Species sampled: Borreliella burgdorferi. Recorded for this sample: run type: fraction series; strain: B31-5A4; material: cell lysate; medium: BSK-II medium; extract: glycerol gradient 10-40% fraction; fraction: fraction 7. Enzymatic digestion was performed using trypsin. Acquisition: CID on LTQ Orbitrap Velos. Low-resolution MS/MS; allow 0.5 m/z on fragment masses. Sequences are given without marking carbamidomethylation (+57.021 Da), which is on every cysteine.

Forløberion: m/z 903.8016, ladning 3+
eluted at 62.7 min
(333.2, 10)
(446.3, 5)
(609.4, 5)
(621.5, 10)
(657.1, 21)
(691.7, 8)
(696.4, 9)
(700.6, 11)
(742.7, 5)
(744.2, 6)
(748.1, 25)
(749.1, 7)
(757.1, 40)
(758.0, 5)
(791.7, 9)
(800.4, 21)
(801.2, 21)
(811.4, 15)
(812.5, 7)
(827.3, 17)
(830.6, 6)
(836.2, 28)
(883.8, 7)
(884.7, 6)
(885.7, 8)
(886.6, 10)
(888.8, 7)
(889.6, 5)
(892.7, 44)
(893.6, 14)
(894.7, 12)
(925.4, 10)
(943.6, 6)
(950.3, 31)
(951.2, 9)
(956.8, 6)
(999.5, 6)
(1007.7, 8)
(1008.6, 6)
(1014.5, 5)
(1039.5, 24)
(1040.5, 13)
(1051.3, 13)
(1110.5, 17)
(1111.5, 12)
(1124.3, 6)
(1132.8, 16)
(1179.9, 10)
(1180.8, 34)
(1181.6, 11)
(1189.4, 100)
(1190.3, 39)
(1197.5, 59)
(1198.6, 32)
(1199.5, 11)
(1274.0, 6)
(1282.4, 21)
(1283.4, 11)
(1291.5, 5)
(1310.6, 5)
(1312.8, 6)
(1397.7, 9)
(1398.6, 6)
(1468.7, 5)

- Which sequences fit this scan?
  #1 KITTKEEIAQVASISANNDSYIGEK	0.99

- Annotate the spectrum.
  333.2 → y(3)
446.3 → y(4)
609.4 → y(5)
621.5 → b(11)++
657.1 → b(12)++
696.4 → y(6)
700.6 → b(13)++
748.1 → b(14)-H2O++
757.1 → b(14)++
791.7 → b(15)-H2O++
800.4 → b(15)++
811.4 → y(7)
827.3 → b(16)-H2O++
830.6 → b(7)
836.2 → b(16)++
892.7 → b(17)++
925.4 → y(8)
943.6 → b(8)
950.3 → b(18)++
1007.7 → b(19)++
1014.5 → b(9)
1039.5 → y(9)
1040.5 → y(9) isotope
1051.3 → b(20)++
1110.5 → y(10)
1111.5 → y(10) isotope
1132.8 → b(21)++
1189.4 → b(22)++
1197.5 → y(11)
1198.6 → y(11) isotope
1282.4 → b(24)++ or y(24)-H2O++
1291.5 → y(24)++
1310.6 → y(12)
1312.8 → b(12)
1397.7 → y(13)
1398.6 → y(13) isotope
1468.7 → y(14)

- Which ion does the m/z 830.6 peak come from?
  The annotation at m/z 830.6 is b(7), which stands for the first 7 residues (KITTKEE), charge 1+.

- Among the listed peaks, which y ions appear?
  y3, y4, y5, y6, y7, y8, y9, y10, y11, y12, y13, y14 and y24.

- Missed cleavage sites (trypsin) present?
  The sequence shows 2: after K1 and K5.

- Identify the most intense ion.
  The ion observed at m/z 1189.4 is b(22)++. It represents the first 22 residues (KITTKEEIAQVASISANNDSYI), charge 2+.